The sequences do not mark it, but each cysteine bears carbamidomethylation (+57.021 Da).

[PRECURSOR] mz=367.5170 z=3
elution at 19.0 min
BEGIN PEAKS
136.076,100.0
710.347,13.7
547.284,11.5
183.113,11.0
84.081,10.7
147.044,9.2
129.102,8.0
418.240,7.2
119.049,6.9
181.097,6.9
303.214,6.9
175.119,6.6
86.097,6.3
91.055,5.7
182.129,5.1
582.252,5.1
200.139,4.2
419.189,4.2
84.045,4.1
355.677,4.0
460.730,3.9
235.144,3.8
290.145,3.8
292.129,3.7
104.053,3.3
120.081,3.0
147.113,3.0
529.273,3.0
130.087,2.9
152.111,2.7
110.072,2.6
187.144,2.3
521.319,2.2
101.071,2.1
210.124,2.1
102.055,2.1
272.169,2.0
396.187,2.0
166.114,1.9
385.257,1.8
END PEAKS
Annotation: 84.045 = Imm-E-H2O | 84.081 = Imm-K-NH3 | 101.071 = Imm-Q | 102.055 = Imm-E | 129.102 = y1-H2O | 130.087 = y1-NH3 | 136.076 = Imm-Y | 147.113 = y1 | 152.111 = y2++ | 292.129 = b2 | 303.214 = y2 | 355.677 = y5++ | 418.240 = y3 | 460.730 = y7-NH3++ | 529.273 = y4-H2O | 547.284 = y4 | 710.347 = y5
Top candidate: YQVYEDRK
Match confidence: very strong
Mods: none
Theoretical neutral mass: 1099.5298 Da
Precursor mass error: -0.6 ppm
Matched intensity: 65%
Taxon: Dreissena polymorpha
Observed mass: 1099.529 Da

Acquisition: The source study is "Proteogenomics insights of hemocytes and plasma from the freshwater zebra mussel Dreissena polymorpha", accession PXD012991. The analysed material came from Dreissena polymorpha. Enzyme: trypsin. For these measurements the instrument was Q Exactive.